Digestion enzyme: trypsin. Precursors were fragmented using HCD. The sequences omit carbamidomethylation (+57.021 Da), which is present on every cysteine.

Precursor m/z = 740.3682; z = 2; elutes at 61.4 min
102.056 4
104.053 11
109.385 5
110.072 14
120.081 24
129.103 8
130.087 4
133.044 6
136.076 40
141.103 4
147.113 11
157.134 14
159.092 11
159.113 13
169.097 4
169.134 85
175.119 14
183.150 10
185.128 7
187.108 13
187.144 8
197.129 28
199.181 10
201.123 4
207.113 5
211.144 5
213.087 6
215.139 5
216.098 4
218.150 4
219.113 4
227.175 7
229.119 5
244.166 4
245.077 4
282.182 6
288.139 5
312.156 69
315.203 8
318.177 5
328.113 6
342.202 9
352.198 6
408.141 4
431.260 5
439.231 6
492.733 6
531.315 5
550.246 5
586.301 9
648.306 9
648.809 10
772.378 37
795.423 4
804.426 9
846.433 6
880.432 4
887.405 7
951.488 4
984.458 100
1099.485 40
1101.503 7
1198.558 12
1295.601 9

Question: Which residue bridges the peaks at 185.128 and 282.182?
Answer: The step is 97.054; proline (P) has residue mass 97.053 and matches it.

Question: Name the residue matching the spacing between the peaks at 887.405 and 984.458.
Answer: The gap is 97.053, which matches proline (P), residue mass 97.053.

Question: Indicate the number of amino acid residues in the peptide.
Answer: Its length is 12 residues.

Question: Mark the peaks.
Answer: y1 +R = 175.119, y3 +YT = 439.231, y4 +F = 586.301, y5 +W = 772.378, y6 +D = 887.405, y7 +P = 984.458, y7 2+ = 492.733, y8 +D = 1099.485, y8 2+ = 550.246, y9 +V = 1198.558, y10 +P = 1295.601, y10 2+ = 648.306, b2 +LA = 185.128, b3 +P = 282.182, a2 = 157.134, int AP-CO = 141.103, int AP = 169.097, int PV-CO = 169.134, int PV = 197.129, int DP = 213.087, int PVD = 312.156, int DPD = 328.113, Imm-F = 120.081, Imm-Y = 136.076, Imm-W = 159.092, y10 2+ iso1 = 648.809

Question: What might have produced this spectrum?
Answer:
#1 LAPVDPDWFYTR, probability 99%

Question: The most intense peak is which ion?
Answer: The annotation at m/z 984.458 is y7, which stands for the last 7 residues (PDWFYTR), charge 1+.

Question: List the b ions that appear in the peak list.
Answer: b2 and b3.

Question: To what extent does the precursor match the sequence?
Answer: theoretical_mz=740.3670; error=+1.6 ppm.

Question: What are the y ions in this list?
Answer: y1, y3, y4, y5, y6, y7, y8, y9 and y10.